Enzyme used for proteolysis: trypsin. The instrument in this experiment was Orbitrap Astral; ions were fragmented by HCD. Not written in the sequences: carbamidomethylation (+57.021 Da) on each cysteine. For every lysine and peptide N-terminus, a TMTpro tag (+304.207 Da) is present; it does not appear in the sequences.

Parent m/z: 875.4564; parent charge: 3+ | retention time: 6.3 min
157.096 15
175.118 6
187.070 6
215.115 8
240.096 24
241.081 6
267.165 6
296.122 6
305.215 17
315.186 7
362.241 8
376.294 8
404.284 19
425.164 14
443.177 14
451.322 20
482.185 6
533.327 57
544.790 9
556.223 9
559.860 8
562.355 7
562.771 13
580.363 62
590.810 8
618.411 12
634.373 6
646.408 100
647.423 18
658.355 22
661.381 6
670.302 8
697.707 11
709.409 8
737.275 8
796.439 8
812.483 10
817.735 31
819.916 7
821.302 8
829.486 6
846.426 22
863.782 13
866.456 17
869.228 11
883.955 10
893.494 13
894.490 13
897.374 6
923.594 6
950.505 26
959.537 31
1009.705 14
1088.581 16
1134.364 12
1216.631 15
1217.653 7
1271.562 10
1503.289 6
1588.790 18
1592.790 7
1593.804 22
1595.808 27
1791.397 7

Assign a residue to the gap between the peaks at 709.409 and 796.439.
A residue mass of 87.032, that of serine (S), matches the observed gap of 87.030.

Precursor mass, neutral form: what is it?
The expression (m/z − 1.00728) × 3 evaluates to 2623.347 Da.

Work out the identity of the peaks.
451.32 y1 | 580.36 y2 | 709.41 y3 | 796.44 y4 | 893.49 y5 | 950.51 y6 | 404.28 b1 | 533.33 b2 | 646.41 b3 | 959.54 b6 | 1088.58 b7 | 1216.63 b8 | 562.36 y2-H2O | 812.48 b5-H2O | 376.29 a1 | 618.41 a3 | 443.18 int(PSEE) | 670.30 int(PSEEQV) | 305.22 tag ion | 894.49 y5 13C

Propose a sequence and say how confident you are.
VELPSEEQVSGSQGPSEEK
Confidence in the match: 0.99

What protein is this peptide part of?
A-kinase anchor protein 12 (AKAP12, Q02952), residues 377 to 395.

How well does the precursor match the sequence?
The mass error is 0.0 ppm, as the calculated m/z is 875.4564.

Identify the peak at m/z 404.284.
It is b1 at m/z 404.284: the first residue (V), charge 1+.